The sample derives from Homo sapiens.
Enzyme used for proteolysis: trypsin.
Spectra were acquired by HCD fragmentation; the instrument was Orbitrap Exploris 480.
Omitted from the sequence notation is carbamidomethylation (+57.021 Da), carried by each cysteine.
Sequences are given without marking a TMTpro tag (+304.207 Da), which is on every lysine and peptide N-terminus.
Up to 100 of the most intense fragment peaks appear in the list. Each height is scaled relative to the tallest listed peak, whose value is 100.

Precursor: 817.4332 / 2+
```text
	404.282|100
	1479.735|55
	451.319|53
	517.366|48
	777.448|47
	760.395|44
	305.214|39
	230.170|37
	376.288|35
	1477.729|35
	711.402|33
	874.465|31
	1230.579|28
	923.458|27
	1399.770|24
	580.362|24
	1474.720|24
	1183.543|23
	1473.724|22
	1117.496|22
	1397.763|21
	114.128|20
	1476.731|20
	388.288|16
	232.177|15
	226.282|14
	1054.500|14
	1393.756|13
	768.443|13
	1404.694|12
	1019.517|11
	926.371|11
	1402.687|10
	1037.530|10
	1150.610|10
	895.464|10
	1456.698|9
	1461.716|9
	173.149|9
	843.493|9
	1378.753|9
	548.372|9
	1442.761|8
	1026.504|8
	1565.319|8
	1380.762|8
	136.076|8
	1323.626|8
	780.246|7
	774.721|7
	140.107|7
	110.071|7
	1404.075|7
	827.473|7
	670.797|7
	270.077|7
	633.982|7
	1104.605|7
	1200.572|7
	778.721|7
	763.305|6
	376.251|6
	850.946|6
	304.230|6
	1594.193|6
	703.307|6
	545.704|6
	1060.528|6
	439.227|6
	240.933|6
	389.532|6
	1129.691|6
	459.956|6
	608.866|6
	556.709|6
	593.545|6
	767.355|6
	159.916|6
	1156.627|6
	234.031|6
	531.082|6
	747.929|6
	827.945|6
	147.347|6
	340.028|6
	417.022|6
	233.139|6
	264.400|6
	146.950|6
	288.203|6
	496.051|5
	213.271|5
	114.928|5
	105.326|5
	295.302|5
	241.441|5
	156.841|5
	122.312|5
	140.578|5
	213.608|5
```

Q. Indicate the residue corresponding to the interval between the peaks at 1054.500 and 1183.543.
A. Gap of 129.043 observed, consistent with residue mass 129.043 for glutamate (E).

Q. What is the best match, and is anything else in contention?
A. VLY[Phospho]YMEK
Probability: 99%

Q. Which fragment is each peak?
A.
ion	m/z
immonium Y	136.076
tag ion	305.214
a1	376.288
b1	404.282
y1	451.319
b2	517.366
y2	580.362
y3	711.402
b3	760.395
parent-H3PO4²⁺	768.443
y4	874.465
a4	895.464
b4	923.458
a5	1026.504
b5	1054.500
y5	1117.496
b6	1183.543
y6	1230.579

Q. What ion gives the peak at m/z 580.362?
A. Identity of m/z 580.362: y2 - the last 2 residues (EK), charge 1+.

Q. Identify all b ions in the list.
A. b1, b2, b3, b4, b5 and b6.

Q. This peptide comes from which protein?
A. Lipolysis-stimulated lipoprotein receptor (LSR, Q86X29), residues 404 to 410.